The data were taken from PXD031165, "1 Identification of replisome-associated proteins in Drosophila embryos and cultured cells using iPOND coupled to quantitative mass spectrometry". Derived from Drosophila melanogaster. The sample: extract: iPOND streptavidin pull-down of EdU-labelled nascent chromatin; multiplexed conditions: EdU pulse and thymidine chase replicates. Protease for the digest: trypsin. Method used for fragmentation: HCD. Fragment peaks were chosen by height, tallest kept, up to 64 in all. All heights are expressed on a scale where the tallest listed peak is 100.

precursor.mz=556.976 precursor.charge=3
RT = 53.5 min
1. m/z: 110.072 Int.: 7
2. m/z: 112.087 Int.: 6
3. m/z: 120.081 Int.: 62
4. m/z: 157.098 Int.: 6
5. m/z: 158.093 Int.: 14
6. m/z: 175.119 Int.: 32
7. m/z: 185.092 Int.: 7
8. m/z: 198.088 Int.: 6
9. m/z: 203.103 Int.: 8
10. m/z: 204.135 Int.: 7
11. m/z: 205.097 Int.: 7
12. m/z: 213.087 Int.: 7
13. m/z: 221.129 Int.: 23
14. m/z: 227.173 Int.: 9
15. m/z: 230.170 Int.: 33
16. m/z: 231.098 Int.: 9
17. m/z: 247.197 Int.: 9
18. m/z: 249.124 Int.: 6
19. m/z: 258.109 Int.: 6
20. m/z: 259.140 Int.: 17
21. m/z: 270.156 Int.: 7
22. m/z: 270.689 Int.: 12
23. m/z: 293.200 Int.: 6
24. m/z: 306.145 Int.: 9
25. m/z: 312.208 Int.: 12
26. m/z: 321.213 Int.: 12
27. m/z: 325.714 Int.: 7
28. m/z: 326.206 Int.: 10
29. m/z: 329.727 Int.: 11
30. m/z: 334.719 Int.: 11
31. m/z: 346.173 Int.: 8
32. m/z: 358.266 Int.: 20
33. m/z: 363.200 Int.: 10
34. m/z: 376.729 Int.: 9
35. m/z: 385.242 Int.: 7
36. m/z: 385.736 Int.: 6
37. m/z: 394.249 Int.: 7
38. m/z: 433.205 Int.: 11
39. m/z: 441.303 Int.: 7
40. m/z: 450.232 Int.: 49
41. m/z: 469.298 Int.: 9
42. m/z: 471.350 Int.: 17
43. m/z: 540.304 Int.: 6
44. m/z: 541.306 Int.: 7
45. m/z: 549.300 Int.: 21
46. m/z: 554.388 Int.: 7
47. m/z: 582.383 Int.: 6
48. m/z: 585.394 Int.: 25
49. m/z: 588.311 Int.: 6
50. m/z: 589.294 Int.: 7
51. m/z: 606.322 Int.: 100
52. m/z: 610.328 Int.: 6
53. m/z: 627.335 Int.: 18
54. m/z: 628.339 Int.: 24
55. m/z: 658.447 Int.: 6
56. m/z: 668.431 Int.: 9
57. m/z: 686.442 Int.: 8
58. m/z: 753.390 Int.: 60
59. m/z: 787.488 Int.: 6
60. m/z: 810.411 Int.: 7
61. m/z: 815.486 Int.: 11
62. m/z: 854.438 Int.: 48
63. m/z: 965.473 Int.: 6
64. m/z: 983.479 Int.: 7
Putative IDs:
1) [+229.1629]-KLNTETFGVSSTR (fair)
2) K[+229.1629]LNTETFGVSSTR (speculative)
Same sequence; the site is what is uncertain.
Protein match: Trailer hitch, isoform H (tral, M9PF20)
Precursor neutral mass: 1667.906 Da
Fragment annotation for the leading candidate:
1. m/z: 110.072 Int.: 7 ?
2. m/z: 112.087 Int.: 6 immonium R-NH3
3. m/z: 120.081 Int.: 62 immonium F
4. m/z: 157.098 Int.: 6 internal GV
5. m/z: 158.093 Int.: 14 y1-NH3
6. m/z: 175.119 Int.: 32 y1
7. m/z: 185.092 Int.: 7 ?
8. m/z: 198.088 Int.: 6 ?
9. m/z: 203.103 Int.: 8 internal TE-CO
10. m/z: 204.135 Int.: 7 ?
11. m/z: 205.097 Int.: 7 internal FG
12. m/z: 213.087 Int.: 7 internal TE-H2O
13. m/z: 221.129 Int.: 23 internal TF-CO
14. m/z: 227.173 Int.: 9 b2-H2O^2
15. m/z: 230.170 Int.: 33 cleaved tag
16. m/z: 231.098 Int.: 9 internal TE
17. m/z: 247.197 Int.: 9 ?
18. m/z: 249.124 Int.: 6 internal TF
19. m/z: 258.109 Int.: 6 ?
20. m/z: 259.140 Int.: 17 y2-NH3
21. m/z: 270.156 Int.: 7 ?
22. m/z: 270.689 Int.: 12 ?
23. m/z: 293.200 Int.: 6 b3^2
24. m/z: 306.145 Int.: 9 internal TFG
25. m/z: 312.208 Int.: 12 ?
26. m/z: 321.213 Int.: 12 ?
27. m/z: 325.714 Int.: 7 ?
28. m/z: 326.206 Int.: 10 ?
29. m/z: 329.727 Int.: 11 ?
30. m/z: 334.719 Int.: 11 b4-H2O^2
31. m/z: 346.173 Int.: 8 y3-NH3
32. m/z: 358.266 Int.: 20 b1
33. m/z: 363.200 Int.: 10 y3
34. m/z: 376.729 Int.: 9 ?
35. m/z: 385.242 Int.: 7 ?
36. m/z: 385.736 Int.: 6 ?
37. m/z: 394.249 Int.: 7 ?
38. m/z: 433.205 Int.: 11 y4-NH3
39. m/z: 441.303 Int.: 7 ?
40. m/z: 450.232 Int.: 49 y4
41. m/z: 469.298 Int.: 9 ?
42. m/z: 471.350 Int.: 17 b2
43. m/z: 540.304 Int.: 6 ?
44. m/z: 541.306 Int.: 7 ?
45. m/z: 549.300 Int.: 21 y5
46. m/z: 554.388 Int.: 7 ?
47. m/z: 582.383 Int.: 6 ?
48. m/z: 585.394 Int.: 25 b3
49. m/z: 588.311 Int.: 6 y6-H2O
50. m/z: 589.294 Int.: 7 y6-NH3
51. m/z: 606.322 Int.: 100 y6
52. m/z: 610.328 Int.: 6 ?
53. m/z: 627.335 Int.: 18 ?
54. m/z: 628.339 Int.: 24 ?
55. m/z: 658.447 Int.: 6 a4
56. m/z: 668.431 Int.: 9 b4-H2O
57. m/z: 686.442 Int.: 8 b4
58. m/z: 753.390 Int.: 60 y7
59. m/z: 787.488 Int.: 6 a5
60. m/z: 810.411 Int.: 7 ?
61. m/z: 815.486 Int.: 11 b5
62. m/z: 854.438 Int.: 48 y8
63. m/z: 965.473 Int.: 6 y9-H2O
64. m/z: 983.479 Int.: 7 y9